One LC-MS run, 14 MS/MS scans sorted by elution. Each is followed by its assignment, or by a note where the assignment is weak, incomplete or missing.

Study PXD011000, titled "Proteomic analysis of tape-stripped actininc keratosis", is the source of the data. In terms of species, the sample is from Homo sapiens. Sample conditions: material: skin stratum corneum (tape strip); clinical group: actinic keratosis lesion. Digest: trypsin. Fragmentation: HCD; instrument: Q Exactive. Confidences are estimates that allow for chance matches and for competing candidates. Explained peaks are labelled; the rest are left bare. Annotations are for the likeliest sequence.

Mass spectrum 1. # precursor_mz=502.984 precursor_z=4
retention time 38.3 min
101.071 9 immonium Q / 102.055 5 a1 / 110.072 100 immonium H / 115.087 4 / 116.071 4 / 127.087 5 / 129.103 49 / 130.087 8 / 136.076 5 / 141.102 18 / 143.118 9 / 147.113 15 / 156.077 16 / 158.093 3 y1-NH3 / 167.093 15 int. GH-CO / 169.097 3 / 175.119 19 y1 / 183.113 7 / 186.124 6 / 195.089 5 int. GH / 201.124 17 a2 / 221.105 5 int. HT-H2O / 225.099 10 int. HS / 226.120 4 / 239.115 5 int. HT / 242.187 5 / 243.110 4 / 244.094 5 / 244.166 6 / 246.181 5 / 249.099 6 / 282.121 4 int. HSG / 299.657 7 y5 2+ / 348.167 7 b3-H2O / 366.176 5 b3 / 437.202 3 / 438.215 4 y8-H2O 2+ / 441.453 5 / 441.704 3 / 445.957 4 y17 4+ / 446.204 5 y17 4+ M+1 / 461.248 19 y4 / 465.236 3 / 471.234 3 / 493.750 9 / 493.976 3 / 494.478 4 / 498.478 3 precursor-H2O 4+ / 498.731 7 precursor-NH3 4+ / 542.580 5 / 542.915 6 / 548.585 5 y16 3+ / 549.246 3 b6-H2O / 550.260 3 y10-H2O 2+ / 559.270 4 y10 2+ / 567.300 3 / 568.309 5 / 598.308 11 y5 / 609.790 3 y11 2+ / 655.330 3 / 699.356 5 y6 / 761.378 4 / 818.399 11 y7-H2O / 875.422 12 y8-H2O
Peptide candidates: {"EVHSGGSHTHSGHTHSQAR": 0.90}
Calculated monoisotopic mass: 2007.9008 Da | Explained intensity: 56% | Specificity: one end was not made by the enzyme

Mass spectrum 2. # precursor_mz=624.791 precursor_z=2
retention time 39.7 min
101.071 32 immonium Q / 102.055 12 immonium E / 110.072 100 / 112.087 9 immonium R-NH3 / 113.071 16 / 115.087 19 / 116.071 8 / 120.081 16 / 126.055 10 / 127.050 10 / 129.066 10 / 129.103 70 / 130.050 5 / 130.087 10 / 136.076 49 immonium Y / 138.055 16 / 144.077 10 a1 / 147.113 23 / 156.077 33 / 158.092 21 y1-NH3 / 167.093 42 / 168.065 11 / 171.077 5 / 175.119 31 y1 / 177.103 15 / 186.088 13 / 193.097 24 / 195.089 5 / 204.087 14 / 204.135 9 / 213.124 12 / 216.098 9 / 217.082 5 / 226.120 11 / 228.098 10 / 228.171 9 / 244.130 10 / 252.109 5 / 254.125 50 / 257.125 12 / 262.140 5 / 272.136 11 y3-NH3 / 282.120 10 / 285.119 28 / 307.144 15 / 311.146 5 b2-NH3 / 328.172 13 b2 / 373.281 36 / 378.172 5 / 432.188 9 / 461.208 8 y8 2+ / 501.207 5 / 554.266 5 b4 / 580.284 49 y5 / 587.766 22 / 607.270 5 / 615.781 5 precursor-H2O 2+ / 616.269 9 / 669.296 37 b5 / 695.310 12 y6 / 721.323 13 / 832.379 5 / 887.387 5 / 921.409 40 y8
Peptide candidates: {"[Carbamidomethyl]-NRPEDYQGGR": 0.35, "none of these": 0.65}

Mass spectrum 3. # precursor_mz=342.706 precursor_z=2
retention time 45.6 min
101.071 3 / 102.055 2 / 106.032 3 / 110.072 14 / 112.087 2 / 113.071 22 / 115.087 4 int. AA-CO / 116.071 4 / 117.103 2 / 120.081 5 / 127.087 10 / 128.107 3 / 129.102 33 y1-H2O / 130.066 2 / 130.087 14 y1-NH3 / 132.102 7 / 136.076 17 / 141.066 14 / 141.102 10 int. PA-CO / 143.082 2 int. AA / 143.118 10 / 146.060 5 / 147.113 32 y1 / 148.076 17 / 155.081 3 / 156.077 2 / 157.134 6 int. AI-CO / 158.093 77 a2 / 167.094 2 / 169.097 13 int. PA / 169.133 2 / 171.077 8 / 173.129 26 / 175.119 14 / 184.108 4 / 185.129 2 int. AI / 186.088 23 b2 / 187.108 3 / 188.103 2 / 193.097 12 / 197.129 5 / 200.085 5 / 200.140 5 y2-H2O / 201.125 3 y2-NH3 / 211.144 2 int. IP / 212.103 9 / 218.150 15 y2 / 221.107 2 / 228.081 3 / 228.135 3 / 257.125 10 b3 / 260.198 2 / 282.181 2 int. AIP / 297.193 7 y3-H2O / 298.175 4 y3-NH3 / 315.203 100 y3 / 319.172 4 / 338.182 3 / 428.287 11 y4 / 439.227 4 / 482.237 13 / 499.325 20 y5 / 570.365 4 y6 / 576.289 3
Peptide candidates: {"[Carbamidomethyl]-GAAIPAK": 0.90}
Calculated monoisotopic mass: 683.3966 Da | Explained intensity: 59%

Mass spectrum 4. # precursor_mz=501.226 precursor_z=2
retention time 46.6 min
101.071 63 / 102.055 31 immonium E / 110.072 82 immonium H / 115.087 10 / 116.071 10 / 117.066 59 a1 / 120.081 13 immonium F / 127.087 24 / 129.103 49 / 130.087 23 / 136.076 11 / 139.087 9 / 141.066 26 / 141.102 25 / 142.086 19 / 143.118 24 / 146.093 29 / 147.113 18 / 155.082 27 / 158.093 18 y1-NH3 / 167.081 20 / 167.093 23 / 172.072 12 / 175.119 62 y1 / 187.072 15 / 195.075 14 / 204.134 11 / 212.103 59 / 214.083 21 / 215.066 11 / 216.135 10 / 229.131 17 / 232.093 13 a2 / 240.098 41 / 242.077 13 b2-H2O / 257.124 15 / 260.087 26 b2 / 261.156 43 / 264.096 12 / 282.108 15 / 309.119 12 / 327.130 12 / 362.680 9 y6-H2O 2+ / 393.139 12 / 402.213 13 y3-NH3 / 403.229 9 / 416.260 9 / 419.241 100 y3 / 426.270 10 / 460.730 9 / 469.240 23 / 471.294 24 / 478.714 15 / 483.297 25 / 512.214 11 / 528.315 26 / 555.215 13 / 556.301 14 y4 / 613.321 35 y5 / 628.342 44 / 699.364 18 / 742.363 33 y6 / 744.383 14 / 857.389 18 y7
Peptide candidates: {"[Carbamidomethyl]-SDEGHPFR": 0.90}
Calculated monoisotopic mass: 1000.4363 Da | Explained intensity: 35%

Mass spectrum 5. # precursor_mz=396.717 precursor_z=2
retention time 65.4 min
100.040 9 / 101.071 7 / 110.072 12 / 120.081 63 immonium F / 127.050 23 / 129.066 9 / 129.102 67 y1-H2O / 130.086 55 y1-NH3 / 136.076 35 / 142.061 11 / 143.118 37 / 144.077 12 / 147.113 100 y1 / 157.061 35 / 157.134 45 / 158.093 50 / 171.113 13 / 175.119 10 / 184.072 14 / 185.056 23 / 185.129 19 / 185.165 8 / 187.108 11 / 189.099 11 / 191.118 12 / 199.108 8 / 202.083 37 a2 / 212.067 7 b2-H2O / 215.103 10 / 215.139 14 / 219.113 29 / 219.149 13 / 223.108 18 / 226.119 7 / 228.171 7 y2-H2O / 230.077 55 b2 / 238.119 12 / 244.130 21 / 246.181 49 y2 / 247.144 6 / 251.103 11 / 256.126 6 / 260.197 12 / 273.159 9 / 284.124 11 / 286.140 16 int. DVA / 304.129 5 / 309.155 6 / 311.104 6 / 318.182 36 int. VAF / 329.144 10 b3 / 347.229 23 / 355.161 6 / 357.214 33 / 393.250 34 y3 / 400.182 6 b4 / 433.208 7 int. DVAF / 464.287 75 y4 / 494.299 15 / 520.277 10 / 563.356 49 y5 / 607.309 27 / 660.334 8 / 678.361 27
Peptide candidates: {"[Carbamidomethyl]-GDVAFVK": 0.70, "none of these": 0.30}

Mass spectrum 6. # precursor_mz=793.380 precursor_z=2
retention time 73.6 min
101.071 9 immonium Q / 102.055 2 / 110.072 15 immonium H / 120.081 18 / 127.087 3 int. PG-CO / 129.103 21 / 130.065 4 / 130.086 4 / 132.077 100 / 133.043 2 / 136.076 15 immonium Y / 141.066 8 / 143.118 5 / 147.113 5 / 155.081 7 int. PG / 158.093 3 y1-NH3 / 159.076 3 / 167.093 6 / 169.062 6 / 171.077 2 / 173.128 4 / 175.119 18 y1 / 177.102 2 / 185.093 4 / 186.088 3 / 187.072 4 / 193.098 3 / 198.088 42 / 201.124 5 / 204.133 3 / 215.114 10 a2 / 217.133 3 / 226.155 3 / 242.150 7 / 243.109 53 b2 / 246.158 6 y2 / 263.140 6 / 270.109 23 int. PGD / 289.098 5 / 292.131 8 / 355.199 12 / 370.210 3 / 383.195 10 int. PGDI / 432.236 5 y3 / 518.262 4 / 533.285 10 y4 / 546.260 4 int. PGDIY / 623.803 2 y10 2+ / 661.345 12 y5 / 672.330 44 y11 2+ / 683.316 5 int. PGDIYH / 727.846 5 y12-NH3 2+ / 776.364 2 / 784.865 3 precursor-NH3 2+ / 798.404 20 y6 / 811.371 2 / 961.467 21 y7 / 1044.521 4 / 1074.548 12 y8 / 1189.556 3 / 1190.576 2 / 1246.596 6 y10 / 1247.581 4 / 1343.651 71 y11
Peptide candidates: {"[Carbamidomethyl]-GQPGDIYHQTWAR": 0.70, "none of these": 0.30}

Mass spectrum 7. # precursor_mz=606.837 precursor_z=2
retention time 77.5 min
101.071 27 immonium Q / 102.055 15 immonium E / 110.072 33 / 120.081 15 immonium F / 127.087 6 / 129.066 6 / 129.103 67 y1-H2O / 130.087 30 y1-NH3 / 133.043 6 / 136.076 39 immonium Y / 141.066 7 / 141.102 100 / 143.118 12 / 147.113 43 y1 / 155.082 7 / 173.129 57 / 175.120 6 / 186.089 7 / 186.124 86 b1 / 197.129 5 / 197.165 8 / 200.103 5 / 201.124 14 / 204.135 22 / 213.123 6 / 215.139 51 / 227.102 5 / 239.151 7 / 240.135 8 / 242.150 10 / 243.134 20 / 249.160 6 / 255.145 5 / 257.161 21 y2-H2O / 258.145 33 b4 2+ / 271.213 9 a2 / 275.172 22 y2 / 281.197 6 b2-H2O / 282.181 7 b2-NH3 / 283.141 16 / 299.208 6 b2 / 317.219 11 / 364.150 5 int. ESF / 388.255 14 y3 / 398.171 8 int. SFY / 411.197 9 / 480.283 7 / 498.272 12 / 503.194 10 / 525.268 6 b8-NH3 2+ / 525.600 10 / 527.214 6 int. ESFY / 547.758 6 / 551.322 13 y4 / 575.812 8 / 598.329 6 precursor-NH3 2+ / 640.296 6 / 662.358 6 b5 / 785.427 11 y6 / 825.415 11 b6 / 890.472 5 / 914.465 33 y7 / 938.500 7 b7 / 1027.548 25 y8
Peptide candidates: {"[Carbamidomethyl]-KLESFYIQK": 0.85, "K[Carbamidomethyl]LESFYIQK": 0.05}
Calculated monoisotopic mass: 1211.6550 Da | Explained intensity: 53%

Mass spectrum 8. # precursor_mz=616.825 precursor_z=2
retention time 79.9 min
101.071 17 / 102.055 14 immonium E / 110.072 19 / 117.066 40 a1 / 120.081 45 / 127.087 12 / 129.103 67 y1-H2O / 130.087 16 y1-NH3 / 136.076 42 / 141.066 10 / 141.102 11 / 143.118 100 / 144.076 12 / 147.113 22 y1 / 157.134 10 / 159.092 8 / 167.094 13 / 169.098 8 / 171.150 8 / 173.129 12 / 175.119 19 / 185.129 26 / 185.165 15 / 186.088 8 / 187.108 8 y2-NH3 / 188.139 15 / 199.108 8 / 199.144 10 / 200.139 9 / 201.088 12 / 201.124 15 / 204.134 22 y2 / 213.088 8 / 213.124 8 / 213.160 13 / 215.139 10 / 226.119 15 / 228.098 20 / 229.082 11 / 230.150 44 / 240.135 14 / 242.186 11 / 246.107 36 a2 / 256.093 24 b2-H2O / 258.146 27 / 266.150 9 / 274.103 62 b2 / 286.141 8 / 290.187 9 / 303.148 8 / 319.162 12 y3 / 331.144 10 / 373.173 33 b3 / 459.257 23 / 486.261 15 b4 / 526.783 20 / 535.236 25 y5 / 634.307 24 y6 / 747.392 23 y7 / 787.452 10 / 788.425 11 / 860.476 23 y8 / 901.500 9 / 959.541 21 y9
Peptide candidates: {"[Carbamidomethyl]-SEVLLVSEDGK": 0.70, "none of these": 0.30}

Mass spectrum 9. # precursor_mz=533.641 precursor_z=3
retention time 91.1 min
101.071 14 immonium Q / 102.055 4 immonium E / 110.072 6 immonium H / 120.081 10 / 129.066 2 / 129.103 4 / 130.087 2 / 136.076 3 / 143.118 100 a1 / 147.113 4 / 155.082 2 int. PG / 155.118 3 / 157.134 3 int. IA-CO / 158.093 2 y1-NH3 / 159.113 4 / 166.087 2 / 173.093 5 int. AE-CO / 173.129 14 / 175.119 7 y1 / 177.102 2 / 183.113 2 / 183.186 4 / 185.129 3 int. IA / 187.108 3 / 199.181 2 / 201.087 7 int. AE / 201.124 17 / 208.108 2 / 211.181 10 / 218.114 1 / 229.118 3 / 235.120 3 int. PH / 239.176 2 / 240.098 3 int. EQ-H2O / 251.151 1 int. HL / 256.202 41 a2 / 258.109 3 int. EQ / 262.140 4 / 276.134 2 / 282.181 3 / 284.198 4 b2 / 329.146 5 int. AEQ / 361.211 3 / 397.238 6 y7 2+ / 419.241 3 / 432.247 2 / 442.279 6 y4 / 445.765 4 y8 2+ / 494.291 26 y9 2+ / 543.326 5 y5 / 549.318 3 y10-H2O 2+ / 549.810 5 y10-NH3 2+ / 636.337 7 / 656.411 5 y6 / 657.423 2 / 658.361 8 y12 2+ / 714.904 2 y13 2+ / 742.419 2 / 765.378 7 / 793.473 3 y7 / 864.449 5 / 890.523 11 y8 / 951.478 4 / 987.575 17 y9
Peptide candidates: {"[Carbamidomethyl]-LIAEQPPHLTPGIR": 0.85, "none of these": 0.15}
Calculated monoisotopic mass: 1597.8940 Da | Explained intensity: 69%

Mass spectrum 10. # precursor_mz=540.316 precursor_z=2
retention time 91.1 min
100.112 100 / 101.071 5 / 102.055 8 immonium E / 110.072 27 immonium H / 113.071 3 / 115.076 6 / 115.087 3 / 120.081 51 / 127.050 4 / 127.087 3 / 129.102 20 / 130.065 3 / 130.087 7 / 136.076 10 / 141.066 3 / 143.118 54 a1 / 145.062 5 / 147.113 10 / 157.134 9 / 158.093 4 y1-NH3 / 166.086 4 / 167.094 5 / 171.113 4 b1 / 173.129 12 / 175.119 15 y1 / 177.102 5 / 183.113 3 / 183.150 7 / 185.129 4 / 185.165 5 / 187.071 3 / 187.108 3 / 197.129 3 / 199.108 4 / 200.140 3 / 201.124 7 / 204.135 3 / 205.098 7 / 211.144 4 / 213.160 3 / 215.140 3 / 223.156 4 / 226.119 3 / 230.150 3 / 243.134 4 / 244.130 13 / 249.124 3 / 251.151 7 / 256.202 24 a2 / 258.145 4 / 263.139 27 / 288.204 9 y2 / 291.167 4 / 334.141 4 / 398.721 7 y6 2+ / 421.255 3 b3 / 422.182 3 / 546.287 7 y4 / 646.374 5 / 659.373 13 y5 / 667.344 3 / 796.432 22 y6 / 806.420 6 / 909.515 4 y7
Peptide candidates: {"[Carbamidomethyl]-LLHIEELR": 0.85, "none of these": 0.15}
Calculated monoisotopic mass: 1078.6135 Da | Explained intensity: 32%

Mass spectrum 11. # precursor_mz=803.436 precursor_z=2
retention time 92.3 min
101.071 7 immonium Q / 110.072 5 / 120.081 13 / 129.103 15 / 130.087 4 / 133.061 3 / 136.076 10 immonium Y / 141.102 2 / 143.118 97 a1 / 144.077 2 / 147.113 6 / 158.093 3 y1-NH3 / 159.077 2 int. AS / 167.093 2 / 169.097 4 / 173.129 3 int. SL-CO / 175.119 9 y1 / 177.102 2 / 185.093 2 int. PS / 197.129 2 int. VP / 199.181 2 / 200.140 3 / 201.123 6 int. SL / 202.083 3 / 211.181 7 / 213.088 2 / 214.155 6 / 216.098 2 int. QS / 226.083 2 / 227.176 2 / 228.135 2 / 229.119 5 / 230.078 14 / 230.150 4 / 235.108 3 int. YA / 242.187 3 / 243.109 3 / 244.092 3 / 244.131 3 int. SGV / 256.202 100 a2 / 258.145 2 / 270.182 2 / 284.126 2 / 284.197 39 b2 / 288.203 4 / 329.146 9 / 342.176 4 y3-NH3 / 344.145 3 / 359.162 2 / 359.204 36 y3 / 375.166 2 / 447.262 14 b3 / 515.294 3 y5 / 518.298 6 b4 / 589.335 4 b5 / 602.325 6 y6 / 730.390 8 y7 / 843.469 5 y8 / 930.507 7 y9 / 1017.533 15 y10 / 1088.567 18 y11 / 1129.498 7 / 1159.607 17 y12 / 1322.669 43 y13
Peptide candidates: {"[Carbamidomethyl]-LIYAASSLQSGVPSR": 0.65, "none of these": 0.35}

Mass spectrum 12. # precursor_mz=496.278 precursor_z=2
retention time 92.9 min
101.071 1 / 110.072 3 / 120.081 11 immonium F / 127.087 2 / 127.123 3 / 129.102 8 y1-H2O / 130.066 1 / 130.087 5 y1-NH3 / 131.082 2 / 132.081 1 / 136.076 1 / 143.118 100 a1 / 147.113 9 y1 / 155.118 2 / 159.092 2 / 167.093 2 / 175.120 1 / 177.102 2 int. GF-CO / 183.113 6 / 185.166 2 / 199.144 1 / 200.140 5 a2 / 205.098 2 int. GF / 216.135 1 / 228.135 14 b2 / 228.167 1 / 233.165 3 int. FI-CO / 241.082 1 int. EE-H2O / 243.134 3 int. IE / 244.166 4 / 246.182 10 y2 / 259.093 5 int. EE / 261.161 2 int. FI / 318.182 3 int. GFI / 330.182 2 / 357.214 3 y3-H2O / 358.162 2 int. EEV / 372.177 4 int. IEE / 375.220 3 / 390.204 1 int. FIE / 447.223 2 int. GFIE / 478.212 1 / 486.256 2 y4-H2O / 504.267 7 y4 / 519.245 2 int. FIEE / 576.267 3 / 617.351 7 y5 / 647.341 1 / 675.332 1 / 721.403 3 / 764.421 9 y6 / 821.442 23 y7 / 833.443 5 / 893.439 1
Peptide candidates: {"[Carbamidomethyl]-IGFIEEVK": 0.85, "none of these": 0.15}
Calculated monoisotopic mass: 990.5386 Da | Explained intensity: 81%

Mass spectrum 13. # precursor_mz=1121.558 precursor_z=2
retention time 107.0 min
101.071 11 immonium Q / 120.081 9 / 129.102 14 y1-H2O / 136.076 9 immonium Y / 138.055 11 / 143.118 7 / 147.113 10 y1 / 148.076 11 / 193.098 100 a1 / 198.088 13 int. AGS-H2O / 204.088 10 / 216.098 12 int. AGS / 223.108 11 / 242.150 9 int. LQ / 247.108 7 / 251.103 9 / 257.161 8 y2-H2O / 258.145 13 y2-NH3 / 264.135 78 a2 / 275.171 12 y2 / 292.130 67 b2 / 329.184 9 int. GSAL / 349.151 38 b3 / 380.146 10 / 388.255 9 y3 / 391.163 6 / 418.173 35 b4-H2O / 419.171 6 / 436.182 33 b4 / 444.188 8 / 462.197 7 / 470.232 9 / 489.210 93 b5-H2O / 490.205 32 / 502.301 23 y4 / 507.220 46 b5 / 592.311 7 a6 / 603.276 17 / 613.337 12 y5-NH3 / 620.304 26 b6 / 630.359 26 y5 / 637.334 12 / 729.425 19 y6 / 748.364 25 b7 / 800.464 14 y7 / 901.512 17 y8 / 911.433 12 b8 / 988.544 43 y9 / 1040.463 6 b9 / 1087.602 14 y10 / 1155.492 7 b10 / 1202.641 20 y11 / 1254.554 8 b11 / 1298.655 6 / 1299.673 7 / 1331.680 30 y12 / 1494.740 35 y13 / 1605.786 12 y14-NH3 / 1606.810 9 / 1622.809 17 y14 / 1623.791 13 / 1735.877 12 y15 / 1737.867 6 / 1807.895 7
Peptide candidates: {"[Carbamidomethyl]-YAGSALQYEDVSTAVQNLQK": 0.75, "none of these": 0.25}

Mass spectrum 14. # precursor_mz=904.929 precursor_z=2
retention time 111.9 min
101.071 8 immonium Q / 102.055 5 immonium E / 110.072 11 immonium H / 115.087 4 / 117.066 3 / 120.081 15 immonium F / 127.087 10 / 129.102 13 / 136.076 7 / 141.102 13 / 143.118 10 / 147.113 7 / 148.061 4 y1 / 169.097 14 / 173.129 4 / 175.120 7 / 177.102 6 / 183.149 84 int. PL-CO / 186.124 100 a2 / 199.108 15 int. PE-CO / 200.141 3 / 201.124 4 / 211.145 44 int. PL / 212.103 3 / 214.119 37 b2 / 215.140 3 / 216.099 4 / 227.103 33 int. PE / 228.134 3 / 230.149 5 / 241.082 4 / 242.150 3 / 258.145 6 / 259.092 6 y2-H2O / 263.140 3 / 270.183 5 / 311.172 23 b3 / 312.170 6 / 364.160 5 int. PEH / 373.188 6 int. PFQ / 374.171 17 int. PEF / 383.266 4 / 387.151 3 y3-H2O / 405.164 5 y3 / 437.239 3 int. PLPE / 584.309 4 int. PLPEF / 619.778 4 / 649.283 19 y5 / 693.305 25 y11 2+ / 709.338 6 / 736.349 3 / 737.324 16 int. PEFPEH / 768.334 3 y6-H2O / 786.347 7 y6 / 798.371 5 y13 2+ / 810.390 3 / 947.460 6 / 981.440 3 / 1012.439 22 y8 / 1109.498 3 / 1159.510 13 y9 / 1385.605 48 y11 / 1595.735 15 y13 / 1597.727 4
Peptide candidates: {"NVPLPEFPEHPFQEE": 0.99}
Calculated monoisotopic mass: 1807.8417 Da | Explained intensity: 76% | Specificity: one end was not made by the enzyme